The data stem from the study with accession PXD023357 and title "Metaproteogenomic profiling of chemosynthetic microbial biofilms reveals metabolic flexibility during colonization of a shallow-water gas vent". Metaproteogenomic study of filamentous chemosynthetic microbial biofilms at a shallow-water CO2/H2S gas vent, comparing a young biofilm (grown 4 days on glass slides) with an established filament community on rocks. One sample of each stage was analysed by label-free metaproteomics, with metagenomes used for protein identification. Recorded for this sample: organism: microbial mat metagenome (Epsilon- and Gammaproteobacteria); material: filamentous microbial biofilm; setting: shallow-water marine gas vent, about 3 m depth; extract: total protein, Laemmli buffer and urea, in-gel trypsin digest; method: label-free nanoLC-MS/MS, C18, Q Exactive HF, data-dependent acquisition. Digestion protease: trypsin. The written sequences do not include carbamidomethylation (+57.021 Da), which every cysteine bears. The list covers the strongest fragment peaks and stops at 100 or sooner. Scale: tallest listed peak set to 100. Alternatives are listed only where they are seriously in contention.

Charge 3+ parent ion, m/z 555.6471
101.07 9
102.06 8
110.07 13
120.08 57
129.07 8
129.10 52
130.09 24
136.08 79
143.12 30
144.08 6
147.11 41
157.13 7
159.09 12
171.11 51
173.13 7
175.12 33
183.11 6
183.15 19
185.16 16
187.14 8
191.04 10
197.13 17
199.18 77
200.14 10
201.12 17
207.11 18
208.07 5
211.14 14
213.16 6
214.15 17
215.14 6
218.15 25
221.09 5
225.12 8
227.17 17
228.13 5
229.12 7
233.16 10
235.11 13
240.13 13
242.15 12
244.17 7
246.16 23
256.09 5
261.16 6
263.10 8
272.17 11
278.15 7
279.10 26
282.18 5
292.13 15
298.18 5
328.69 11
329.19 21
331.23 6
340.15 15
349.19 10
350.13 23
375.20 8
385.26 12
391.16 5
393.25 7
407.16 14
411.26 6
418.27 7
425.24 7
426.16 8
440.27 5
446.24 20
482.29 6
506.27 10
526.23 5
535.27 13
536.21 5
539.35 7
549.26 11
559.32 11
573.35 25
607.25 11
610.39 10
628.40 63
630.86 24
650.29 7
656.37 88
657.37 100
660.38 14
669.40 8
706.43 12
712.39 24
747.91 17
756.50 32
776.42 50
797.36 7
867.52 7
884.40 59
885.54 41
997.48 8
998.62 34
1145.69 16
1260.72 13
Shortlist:
1. LGAYDFLEKPLSLAK (99%)
Modified residues: none | Molecular formula: C79H125N17O22 | Mass error: +0.6 ppm | Backbone bonds with an ion: 13 of 14
Fragment assignments:
102.06  immonium E
120.08  immonium F
129.10  y1-H2O
130.09  y1-NH3
136.08  immonium Y
143.12  a2
147.11  y1
171.11  b2
200.14  y2-H2O
201.12  y2-NH3
218.15  y2
242.15  b3
292.13  int GAY
298.18  int PLS
331.23  y3
350.13  int AYD
407.16  int GAYD
411.26  int PLSL
418.27  y4
426.16  int YDF
482.29  int PLSLA
573.35  y10^2
610.39  y6-H2O
628.40  y6
630.86  y11^2
712.39  y12^2
747.91  y13^2
756.50  y7
776.42  y14^2
867.52  y8-H2O
885.54  y8
998.62  y9
1145.69  y10
1260.72  y11